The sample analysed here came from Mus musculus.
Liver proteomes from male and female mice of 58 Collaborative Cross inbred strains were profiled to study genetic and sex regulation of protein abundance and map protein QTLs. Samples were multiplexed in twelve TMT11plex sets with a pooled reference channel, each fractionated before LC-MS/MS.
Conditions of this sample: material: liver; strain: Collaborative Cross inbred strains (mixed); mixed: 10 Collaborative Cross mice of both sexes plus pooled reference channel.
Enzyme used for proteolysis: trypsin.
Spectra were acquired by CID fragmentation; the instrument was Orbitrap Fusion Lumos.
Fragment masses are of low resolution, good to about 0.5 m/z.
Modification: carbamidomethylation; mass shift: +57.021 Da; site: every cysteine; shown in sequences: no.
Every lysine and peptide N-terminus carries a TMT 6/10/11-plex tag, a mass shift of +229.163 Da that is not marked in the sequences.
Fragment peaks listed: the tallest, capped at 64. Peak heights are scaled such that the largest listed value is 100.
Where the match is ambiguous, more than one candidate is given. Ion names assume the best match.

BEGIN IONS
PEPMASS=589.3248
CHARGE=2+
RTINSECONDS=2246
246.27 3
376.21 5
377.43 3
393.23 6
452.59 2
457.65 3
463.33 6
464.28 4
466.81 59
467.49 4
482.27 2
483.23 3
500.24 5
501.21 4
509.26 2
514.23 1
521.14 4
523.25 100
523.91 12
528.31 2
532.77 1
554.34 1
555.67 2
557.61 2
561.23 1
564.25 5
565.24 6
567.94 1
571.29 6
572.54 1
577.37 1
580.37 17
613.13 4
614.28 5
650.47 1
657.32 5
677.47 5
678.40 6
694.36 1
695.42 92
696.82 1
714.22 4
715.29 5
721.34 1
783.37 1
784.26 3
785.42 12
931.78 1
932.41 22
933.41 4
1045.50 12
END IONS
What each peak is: y3+ +FLN 393.23, y4+ +Q 521.14, b3+ +QVA 528.31, b4+ +E 657.32, b5+ +Q 785.42, b6+ +F 932.41, b7+ +L 1045.50, y3-NH3+ 376.21, a3+ 500.24, parent-H2O++ 580.37, b6+ iso1 933.41
Matches:
#1 QVAEQFLN | 99%
PTMs: only the fixed ones | Molecular formula: C50[13C]4H85N12[15N]O16 | Theoretical neutral mass: 1176.6342 Da | Mass error: +0.7 ppm | Matched intensity: 20% | Precursor neutral mass: 1176.635 Da | Order taken from the database: Q1-A3